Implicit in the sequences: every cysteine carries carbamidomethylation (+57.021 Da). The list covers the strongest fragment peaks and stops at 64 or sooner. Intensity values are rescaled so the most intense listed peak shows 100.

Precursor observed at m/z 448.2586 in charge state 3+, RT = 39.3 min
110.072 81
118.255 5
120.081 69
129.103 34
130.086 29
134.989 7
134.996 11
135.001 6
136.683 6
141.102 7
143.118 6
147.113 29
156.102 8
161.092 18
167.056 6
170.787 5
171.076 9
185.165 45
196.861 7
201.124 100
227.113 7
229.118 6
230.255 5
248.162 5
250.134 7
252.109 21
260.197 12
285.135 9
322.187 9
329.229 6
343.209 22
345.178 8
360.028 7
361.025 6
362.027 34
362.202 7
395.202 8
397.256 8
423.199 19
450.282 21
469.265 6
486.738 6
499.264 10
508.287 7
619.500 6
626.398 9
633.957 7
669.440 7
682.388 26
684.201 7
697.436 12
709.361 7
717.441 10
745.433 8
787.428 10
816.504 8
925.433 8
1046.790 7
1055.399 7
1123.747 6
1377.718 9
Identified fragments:
147.113 y1
248.162 y2
362.202 y3
499.264 y4
250.134 y4²⁺
343.209 b3
626.398 b6
697.436 b7
129.103 y1-H2O
130.086 y1-NH3
345.178 y3-NH3
669.440 a7
110.072 immonium H
120.081 immonium F
Candidates, best first:
1) VSRLLGAFHNTK, 0.99
Modifications: none | Molecular formula: C60H99N19O16 | Calculated mass: 1341.7517 Da | Precursor mass error: +1.7 ppm | Matched intensity: 37% | Backbone bonds with an ion: 7 of 11 | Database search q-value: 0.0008 | Neutral mass: 1341.754 Da | Order not shown by the fragments: V1-R3, L4-G6

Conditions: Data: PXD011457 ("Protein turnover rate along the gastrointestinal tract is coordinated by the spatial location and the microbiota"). This one is from Mus musculus. Proteolysis: trypsin. Method used for fragmentation: HCD.